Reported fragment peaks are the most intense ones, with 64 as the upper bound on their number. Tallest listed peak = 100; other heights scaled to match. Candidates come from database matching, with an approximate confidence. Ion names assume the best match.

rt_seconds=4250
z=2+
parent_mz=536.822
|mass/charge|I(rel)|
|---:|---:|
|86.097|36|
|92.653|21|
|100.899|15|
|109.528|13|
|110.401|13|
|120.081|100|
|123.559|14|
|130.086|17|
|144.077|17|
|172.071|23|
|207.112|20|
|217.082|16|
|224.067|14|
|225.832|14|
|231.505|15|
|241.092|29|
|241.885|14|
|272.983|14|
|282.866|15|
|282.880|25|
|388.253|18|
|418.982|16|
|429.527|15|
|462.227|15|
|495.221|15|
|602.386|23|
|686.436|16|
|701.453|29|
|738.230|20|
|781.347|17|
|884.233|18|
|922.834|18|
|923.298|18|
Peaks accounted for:
* 388.25 = y4+
* 602.39 = y6+
* 701.45 = y7+
* 130.09 = y1-NH3+
* 86.10 = immonium L/I
Proposed peptides:
1. TAAAGVLTGLAK (prob. 90%)
PTMs: none | Chemical formula: C47H85N13O15 | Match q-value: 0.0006 | Residues the ladder does not order: T1-G5, L7-T8, G9-K12

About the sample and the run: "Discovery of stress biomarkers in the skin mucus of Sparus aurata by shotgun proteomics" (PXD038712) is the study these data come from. The material is from Sparus aurata. Recorded for this sample: material: skin mucus; treatment: hypoxia. The digest was prepared with trypsin. Analysis was carried out on Q Exactive.